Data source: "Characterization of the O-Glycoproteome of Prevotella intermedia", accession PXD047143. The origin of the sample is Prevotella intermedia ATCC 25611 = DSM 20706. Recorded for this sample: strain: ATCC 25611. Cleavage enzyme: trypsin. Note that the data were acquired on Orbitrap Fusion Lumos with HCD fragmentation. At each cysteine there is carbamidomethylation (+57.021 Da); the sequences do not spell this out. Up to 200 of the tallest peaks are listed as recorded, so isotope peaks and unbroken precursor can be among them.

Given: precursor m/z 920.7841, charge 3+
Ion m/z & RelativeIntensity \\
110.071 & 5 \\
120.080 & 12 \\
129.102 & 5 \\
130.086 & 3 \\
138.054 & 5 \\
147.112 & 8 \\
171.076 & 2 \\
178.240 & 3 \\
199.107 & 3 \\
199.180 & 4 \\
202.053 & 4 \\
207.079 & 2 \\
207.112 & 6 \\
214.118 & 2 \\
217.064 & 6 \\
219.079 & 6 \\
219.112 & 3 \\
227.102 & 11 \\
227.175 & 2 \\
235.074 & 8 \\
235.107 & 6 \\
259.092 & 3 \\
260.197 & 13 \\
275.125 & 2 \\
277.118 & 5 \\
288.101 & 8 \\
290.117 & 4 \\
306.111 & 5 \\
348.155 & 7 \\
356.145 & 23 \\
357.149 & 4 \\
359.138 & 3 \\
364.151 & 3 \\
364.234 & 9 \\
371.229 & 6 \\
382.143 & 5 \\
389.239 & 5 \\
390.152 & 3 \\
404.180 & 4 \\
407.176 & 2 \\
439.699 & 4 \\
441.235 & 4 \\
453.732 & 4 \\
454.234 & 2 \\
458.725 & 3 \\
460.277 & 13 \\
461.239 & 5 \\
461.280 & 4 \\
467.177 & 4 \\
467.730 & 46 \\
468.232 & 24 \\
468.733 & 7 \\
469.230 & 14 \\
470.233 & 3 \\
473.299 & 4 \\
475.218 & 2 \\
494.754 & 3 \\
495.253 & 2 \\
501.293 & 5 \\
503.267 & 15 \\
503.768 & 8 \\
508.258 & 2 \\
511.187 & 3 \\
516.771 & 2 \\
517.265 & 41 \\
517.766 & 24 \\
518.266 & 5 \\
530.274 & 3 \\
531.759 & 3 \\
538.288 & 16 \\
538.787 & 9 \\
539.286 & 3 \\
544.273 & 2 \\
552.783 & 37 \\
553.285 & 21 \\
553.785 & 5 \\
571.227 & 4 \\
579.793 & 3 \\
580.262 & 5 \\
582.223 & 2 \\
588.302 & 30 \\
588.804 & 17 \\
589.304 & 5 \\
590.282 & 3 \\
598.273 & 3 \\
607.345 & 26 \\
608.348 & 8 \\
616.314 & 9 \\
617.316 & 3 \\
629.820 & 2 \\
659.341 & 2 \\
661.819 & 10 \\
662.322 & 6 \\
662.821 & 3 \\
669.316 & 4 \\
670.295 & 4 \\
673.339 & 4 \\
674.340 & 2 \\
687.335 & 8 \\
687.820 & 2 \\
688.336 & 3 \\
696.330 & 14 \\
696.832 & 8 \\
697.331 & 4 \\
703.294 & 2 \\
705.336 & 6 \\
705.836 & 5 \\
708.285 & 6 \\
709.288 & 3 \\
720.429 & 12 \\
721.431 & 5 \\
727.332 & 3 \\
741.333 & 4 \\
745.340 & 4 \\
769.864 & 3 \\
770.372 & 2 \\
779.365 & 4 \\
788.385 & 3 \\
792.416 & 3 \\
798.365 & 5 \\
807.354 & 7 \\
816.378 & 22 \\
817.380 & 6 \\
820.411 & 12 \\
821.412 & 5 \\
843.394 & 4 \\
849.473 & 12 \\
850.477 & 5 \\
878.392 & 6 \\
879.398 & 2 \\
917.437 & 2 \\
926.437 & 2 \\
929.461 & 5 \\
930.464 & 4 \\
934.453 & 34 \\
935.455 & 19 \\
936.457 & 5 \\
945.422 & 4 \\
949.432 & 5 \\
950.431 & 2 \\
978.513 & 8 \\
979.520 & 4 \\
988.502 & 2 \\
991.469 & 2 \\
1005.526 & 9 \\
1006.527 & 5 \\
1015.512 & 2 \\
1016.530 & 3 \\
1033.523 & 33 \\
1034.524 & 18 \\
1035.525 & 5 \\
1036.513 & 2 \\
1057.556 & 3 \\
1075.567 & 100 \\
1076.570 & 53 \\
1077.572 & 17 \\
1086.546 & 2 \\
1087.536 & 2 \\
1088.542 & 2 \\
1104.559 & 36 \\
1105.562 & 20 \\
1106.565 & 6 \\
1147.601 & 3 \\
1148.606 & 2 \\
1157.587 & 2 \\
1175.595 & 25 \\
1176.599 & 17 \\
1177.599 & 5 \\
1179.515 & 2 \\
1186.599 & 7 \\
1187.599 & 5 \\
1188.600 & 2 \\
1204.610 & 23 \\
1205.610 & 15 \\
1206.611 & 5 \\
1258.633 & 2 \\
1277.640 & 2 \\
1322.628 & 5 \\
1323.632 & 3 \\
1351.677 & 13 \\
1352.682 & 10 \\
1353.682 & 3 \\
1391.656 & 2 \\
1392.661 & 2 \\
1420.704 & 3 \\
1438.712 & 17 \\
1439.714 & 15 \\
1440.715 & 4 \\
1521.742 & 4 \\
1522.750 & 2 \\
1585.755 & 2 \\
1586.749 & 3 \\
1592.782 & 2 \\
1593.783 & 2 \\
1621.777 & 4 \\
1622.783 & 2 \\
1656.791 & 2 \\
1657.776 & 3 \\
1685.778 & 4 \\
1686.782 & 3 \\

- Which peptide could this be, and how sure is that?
    LIHHN[+0.9840]GFNVAAM[+15.9949]SFEPEEIFAEIK (prob. 99%)

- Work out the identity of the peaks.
  110.071 H immonium | 120.080 F immonium | 129.102 y1-H2O | 130.086 y1-NH3 | 147.112 y1 | 199.107 internal EP-CO | 199.180 a2 | 207.079 internal M[+15.9949]S-CO | 207.112 internal SF-CO | 214.118 internal NV | 217.064 internal M[+15.9949]S-H2O | 219.079 internal AM[+15.9949] | 219.112 internal FA | 227.102 internal EP | 227.175 b2 | 235.074 internal M[+15.9949]S | 235.107 internal SF | 259.092 internal EE | 260.197 y2 | 275.125 internal HH | 277.118 internal FE | 288.101 internal AM[+15.9949]S-H2O | 290.117 internal AAM[+15.9949] | 306.111 internal AM[+15.9949]S | 348.155 internal FAE | 356.145 internal EPE | 357.149 internal EPE iso1 | 364.151 internal SFE | 364.234 b3 | 371.229 y3-H2O | 382.143 internal M[+15.9949]SF | 389.239 y3 | 390.152 internal HHN[+0.9840] | 458.725 b8-H2O²⁺ | 460.277 y4 | 461.239 internal EIFA | 461.280 y4 iso1 | 467.730 b8²⁺ | 468.232 b8²⁺ iso1 | 468.733 b8²⁺ iso2 | 469.230 internal PEEI | 470.233 internal PEEI iso1 | 473.299 a4 | 501.293 b4 | 508.258 b9-H2O²⁺ | 511.187 internal M[+15.9949]SFE | 517.265 b9²⁺ | 517.766 b9²⁺ iso1 | 518.266 b9²⁺ iso2 | 538.288 y9²⁺ | 538.787 y9²⁺ iso1 | 539.286 y9²⁺ iso2 | 544.273 b10-NH3²⁺ | 552.783 b10²⁺ | 553.285 b10²⁺ iso1 | 553.785 b10²⁺ iso2 | 579.793 b11-NH3²⁺ | 588.302 b11²⁺ | 588.804 b11²⁺ iso1 | 589.304 b11²⁺ iso2 | 607.345 y5 | 608.348 y5 iso1 | 616.314 b5 | 617.316 b5 iso1 | 661.819 b12²⁺ | 662.322 b12²⁺ iso1 | 662.821 b12²⁺ iso2 | 673.339 b6 | 674.340 b6 iso1 | 687.335 internal PEEIFA | 688.336 internal PEEIFA iso1 | 696.330 b13-H2O²⁺ | 696.832 b13-H2O²⁺ iso1 | 697.331 b13-H2O²⁺ iso2 | 705.336 b13²⁺ | 705.836 b13²⁺ iso1 | 720.429 y6 | 721.431 y6 iso1 | 769.864 b14-H2O²⁺ | 770.372 b14-H2O²⁺ iso1 | 792.416 a7 | 820.411 b7 | 821.412 b7 iso1 | 843.394 b15²⁺ | 849.473 y7 | 850.477 y7 iso1 | 934.453 b8 | 935.455 b8 iso1 | 936.457 b8 iso2 | 978.513 y8 | 979.520 y8 iso1 | 1005.526 a9 | 1006.527 a9 iso1 | 1015.512 b9-H2O | 1033.523 b9 | 1034.524 b9 iso1 | 1035.525 b9 iso2 | 1057.556 y9-H2O | 1075.567 y9 | 1076.570 a10 | 1077.572 a10 iso1 | 1086.546 b10-H2O | 1087.536 b10-NH3 | 1088.542 b10-NH3 iso1 | 1104.559 b10 | 1105.562 b10 iso1 | 1106.565 b10 iso2 | 1147.601 a11 | 1148.606 a11 iso1 | 1157.587 b11-H2O | 1175.595 b11 | 1176.599 b11 iso1 | 1177.599 b11 iso2 | 1186.599 y10-H2O | 1187.599 y10-H2O iso1 | 1188.600 y10-H2O iso2 | 1204.610 y10 | 1205.610 y10 iso1 | 1206.611 y10 iso2 | 1258.633 b12-CH4SO | 1322.628 b12 | 1323.632 b12 iso1 | 1351.677 y11 | 1352.682 y11 iso1 | 1353.682 y11 iso2 | 1391.656 b13-H2O | 1392.661 b13-H2O iso1 | 1420.704 y12-H2O | 1438.712 y12 | 1439.714 y12 iso1 | 1440.715 y12 iso2 | 1521.742 y13-CH4SO | 1522.750 y13-CH4SO iso1 | 1585.755 y13 | 1586.749 y13 iso1 | 1592.782 y14-CH4SO | 1593.783 y14-CH4SO iso1 | 1621.777 b15-CH4SO | 1622.783 b15-CH4SO iso1 | 1656.791 y14 | 1657.776 a15 | 1685.778 b15 | 1686.782 b15 iso1